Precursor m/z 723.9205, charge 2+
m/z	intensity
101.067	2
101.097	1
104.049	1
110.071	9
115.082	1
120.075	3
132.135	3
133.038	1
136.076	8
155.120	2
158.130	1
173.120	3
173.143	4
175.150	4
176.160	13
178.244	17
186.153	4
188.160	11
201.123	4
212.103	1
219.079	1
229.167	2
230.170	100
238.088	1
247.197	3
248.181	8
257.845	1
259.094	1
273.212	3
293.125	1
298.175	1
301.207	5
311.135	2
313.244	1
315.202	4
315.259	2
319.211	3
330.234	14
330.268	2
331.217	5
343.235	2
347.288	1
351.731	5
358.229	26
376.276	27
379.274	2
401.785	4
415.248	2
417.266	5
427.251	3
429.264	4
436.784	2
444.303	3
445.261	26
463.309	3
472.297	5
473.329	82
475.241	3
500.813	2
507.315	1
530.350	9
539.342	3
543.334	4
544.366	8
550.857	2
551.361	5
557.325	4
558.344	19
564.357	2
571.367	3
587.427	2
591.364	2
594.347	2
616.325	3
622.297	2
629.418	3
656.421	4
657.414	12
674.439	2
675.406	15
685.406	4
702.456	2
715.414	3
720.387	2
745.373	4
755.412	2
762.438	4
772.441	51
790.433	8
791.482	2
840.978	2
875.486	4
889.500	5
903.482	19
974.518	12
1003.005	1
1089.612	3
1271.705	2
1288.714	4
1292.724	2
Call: (tmt)-QSLVDMAPK(tmt), secure
Elemental formula: C58[13C]8H113N13[15N]2O18S; Bonds covered: 8 of 8; From protein: DNA-directed RNA polymerases I, II, and III subunit RPABC1 (POLR2E, P19388); Protein positions: 116-124; Protein's organism: Homo sapiens; Observed mass: 1445.826 Da; Residues the ladder does not order: none
Peak identities: [(201.12, "internal SL"), (230.17, "tag ion"), (330.23, "a(1)"), (358.23, "b(1)"), (376.28, "y(1)"), (417.27, "a(2)"), (427.25, "b(2)-18"), (445.26, "b(2)"), (473.33, "y(2)"), (530.35, "a(3)"), (544.37, "y(3)"), (558.34, "b(3)"), (629.42, "a(4)"), (657.41, "b(4)"), (675.41, "y(4)"), (715.41, "precursor-17^2"), (755.41, "b(5)-17"), (772.44, "b(5)"), (790.43, "y(5)"), (875.49, "a(6)"), (889.50, "y(6)"), (903.48, "b(6)"), (974.52, "b(7)"), (1089.61, "y(8)")]

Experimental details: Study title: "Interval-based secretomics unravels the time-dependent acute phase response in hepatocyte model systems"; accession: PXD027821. Sample organism: Homo sapiens. The sample: material: secretome (cell culture supernatant). enzyme=trypsin. Acquisition instrument: Q Exactive.